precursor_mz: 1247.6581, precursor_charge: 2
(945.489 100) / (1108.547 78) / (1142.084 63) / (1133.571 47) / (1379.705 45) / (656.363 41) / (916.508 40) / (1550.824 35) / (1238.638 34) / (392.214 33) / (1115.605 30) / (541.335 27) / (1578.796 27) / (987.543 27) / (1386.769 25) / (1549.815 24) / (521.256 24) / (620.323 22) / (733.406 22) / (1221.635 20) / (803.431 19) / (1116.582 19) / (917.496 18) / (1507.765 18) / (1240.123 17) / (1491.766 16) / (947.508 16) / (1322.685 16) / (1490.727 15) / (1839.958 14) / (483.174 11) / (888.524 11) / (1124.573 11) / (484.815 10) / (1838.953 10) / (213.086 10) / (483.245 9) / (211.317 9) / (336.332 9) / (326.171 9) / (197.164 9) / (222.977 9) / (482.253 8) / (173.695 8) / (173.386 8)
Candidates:
* KLEGIDFLAQGTIYPDIVESGTK (prob. 99%)
Mods: none; Elemental formula: C113H180N26O37; Calculated mass: 2493.3003 Da; Mass error: +0.6 ppm; Matched intensity: 72%; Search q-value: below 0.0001; Precursor neutral mass: 2493.302 Da; Residues whose order the peaks leave open: K1-I5, P15-D16, S20-K23
Peak labels: y4+ = 392.214, y5+ = 521.256, y6+ = 620.323, y7+ = 733.406, y9+ = 945.489, y10+ = 1108.547, y11+ = 1221.635, y12+ = 1322.685, y13+ = 1379.705, y14+ = 1507.765, y15+ = 1578.796, y17+ = 1838.953, b5+ = 541.335, b6+ = 656.363, b7+ = 803.431, b8+ = 916.508, b9+ = 987.543, b10+ = 1115.605, b13+ = 1386.769, b14+ = 1549.815, y14-NH3+ = 1490.727, a8+ = 888.524, precursor-H2O++ = 1238.638, int(PD) = 213.086, int(PDI) = 326.171, b14+ 13C = 1550.824, y17+ 13C = 1839.958

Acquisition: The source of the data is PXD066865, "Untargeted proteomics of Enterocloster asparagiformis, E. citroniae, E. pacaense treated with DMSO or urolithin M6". Proteins were cut into peptides with trypsin. Data were collected on Orbitrap Fusion.